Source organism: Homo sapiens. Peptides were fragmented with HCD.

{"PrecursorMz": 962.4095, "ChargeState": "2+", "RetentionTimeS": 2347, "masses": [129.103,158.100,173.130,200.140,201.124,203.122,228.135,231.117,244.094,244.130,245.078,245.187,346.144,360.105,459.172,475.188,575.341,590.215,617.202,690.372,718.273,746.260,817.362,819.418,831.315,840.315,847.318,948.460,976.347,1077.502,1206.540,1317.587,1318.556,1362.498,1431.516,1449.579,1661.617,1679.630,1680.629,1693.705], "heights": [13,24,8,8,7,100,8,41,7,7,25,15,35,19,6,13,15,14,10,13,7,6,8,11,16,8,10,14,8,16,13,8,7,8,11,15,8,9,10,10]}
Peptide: MVDEDQEEEEDKDSIL
Estimated probability: 0.99
PTMs: none
Elemental formula: C77H122N18O37S
Monoisotopic mass: 1922.7939 Da
Share of listed intensity explained: 80%
Protein match: Complexin-4 (CPLX4, Q7Z7G2)
Residues: 109-124
Organism: Homo sapiens
What each peak is:
203.12 → a2
231.12 → b2
346.14 → b3
245.08 → internal DE
360.11 → internal DED
831.32 → b14-H2O++
1077.50 → y9
575.34 → y5
245.19 → y2
590.22 → b5
948.46 → y8
690.37 → y6
1206.54 → y10
475.19 → b4
819.42 → y7
1680.63 → b14 M+1
847.32 → b7
1693.71 → y14
1679.63 → b14
1317.59 → y11-NH3
173.13 → internal SI-CO
976.35 → b8
840.32 → b14++
1661.62 → b14-H2O
201.12 → internal SI
244.13 → internal DK
244.09 → internal DQ
718.27 → b6
459.17 → internal VDED